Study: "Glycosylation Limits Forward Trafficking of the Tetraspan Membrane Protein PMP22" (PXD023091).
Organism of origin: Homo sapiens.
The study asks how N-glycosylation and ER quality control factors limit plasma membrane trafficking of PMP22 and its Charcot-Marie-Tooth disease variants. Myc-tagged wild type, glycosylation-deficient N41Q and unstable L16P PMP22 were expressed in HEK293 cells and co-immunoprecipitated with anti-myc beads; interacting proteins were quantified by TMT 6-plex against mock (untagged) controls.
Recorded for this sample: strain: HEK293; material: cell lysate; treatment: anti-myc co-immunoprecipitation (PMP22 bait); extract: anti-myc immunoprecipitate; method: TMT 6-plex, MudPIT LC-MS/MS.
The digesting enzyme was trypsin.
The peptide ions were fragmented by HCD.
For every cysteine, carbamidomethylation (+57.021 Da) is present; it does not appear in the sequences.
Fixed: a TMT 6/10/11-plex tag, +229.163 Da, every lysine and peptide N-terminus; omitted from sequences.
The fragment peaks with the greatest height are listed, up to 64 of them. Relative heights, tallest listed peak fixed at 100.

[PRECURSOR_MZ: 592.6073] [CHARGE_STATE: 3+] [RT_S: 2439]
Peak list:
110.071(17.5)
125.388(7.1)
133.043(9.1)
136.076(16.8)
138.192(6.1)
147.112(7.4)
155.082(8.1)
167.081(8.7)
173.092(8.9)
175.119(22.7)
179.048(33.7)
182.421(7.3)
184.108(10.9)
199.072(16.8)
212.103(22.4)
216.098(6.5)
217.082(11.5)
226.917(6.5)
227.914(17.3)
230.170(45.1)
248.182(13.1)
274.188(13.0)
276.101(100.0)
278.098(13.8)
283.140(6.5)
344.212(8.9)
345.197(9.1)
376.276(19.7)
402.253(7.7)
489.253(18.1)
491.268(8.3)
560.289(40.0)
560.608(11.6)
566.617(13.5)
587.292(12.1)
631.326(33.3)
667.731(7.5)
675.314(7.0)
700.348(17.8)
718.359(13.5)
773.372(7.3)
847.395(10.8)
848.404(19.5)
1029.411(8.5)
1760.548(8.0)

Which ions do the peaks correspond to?
y2 = 276.101, cleaved tag = 230.170, b4 = 560.289, y1 = 179.048, b5 = 631.326, b3 = 489.253, b6-H2O = 700.348, b6 = 718.359, b7 = 847.395, imm. C(cam) = 133.043, b1 = 345.197, int. APN = 283.140, int. SGA = 216.098

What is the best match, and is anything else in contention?
* DSGAASEQATAAPNPC (confidence 99%)

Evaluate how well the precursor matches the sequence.
Calc. m/z 592.6071, error +0.3 ppm.

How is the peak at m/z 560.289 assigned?
For m/z 560.289, the assignment is b4: the first 4 residues (DSGA), charge 1+.